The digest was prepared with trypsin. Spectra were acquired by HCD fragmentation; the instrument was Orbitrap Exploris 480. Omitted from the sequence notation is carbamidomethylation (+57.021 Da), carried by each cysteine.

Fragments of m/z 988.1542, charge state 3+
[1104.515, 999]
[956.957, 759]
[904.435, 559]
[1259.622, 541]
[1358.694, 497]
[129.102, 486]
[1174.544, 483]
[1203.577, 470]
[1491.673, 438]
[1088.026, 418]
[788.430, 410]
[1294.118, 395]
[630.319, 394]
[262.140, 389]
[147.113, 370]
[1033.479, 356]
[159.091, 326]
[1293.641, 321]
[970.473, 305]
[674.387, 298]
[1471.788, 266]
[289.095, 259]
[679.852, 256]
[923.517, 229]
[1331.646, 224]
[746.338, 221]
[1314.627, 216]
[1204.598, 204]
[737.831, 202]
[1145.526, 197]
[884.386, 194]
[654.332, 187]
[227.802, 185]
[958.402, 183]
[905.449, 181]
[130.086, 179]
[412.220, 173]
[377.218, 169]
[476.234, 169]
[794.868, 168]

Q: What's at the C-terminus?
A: K, lysine.

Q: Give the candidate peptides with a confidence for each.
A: KTFPTVNPSTGEVICQVAEGNKEDVDK - 0.99

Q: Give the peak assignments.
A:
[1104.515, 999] [y10]
[956.957, 759] [?]
[904.435, 559] [y8]
[1259.622, 541] [b12]
[1358.694, 497] [b13]
[129.102, 486] [y1-H2O]
[1174.544, 483] [?]
[1203.577, 470] [y11]
[1491.673, 438] [y13]
[1088.026, 418] [y20++]
[788.430, 410] [b7]
[1294.118, 395] [?]
[630.319, 394] [b12++]
[262.140, 389] [y2]
[147.113, 370] [y1]
[1033.479, 356] [y9]
[159.091, 326] [?]
[1293.641, 321] [?]
[970.473, 305] [?]
[674.387, 298] [b6]
[1471.788, 266] [b14]
[289.095, 259] [int(CQ)]
[679.852, 256] [b13++]
[923.517, 229] [?]
[1331.646, 224] [y12]
[746.338, 221] [y13++]
[1314.627, 216] [y12-NH3]
[1204.598, 204] [?]
[737.831, 202] [y13-NH3++]
[1145.526, 197] [?]
[884.386, 194] [?]
[654.332, 187] [?]
[227.802, 185] [?]
[958.402, 183] [?]
[905.449, 181] [?]
[130.086, 179] [y1-NH3]
[412.220, 173] [int(PTVN)]
[377.218, 169] [b3]
[476.234, 169] [y4]
[794.868, 168] [?]

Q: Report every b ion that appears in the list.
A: b3, b6, b7, b12, b13 and b14.

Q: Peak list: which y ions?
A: y1, y2, y4, y8, y9, y10, y11, y12, y13 and y20.

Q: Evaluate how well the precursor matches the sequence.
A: The deviation from the calculated m/z of 988.1536 is +0.6 ppm.